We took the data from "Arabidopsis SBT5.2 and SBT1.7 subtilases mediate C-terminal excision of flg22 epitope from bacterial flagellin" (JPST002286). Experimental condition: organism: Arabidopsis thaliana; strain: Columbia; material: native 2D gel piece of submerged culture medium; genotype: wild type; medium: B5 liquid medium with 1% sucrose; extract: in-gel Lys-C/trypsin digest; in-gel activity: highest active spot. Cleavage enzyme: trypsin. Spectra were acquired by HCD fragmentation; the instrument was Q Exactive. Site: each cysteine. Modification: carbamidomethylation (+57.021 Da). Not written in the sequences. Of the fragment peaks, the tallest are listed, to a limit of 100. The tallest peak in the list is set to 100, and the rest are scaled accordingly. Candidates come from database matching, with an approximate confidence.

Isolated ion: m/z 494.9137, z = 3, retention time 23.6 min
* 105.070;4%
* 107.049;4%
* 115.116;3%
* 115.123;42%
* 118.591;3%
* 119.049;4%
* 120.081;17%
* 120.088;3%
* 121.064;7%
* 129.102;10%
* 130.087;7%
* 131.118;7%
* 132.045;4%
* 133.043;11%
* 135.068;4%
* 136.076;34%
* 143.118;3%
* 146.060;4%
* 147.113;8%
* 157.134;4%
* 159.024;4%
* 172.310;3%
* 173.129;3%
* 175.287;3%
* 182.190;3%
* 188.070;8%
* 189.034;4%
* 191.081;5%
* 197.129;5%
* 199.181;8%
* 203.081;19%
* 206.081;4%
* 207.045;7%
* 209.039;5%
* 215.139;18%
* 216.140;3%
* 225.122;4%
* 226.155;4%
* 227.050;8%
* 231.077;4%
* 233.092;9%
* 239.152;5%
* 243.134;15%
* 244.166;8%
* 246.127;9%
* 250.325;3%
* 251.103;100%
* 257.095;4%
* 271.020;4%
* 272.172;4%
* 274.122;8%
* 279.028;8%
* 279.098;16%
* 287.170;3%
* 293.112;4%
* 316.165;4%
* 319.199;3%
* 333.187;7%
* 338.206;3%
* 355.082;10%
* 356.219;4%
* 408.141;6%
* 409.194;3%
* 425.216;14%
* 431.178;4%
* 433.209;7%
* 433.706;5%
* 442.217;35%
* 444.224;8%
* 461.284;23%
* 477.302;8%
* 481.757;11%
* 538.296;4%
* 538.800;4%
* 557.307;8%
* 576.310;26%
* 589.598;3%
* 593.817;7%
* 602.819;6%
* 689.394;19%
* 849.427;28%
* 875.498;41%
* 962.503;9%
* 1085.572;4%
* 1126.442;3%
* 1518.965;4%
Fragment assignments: 251.10 [a2], 136.08 [Imm-Y], 279.10 [b2], 481.76 [y9^2+], 129.10 [y1-H2O], 962.50 [y9], 147.11 [y1], 130.09 [y1-NH3], 593.82 [y11-H2O^2+], 602.82 [y11^2+], 408.14 [b3], 538.80 [y10^2+ M+1], 538.30 [y10^2+]
Hits:
1. YDELAGRALSEMK, highly likely
Modified residues: none; Elemental formula: C63H103N17O22S; Monoisotopic mass: 1481.7184 Da; Matched intensity: 27%; Backbone bonds with an ion: 4 of 12; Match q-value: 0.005